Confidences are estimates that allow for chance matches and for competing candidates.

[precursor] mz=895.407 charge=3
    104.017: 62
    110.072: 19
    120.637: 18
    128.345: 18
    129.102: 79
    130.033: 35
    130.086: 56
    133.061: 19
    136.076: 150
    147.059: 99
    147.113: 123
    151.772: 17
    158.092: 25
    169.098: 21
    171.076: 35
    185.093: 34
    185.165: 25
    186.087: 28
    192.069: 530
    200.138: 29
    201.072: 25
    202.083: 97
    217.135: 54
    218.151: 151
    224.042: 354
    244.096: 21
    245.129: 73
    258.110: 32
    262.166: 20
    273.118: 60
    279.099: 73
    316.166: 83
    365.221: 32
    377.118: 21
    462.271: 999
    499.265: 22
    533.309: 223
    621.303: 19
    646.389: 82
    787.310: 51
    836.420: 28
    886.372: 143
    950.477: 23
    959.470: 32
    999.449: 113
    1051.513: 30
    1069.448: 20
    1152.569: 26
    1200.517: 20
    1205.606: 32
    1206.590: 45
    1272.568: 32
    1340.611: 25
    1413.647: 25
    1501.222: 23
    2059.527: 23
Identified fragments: none made
Interpretation: unidentified

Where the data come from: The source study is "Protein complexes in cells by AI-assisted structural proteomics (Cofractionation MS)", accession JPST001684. The origin of the sample is Bacillus subtilis subsp. subtilis str. 168. Experimental condition: strain: 168. Enzyme: trypsin. Spectrometer: Q Exactive.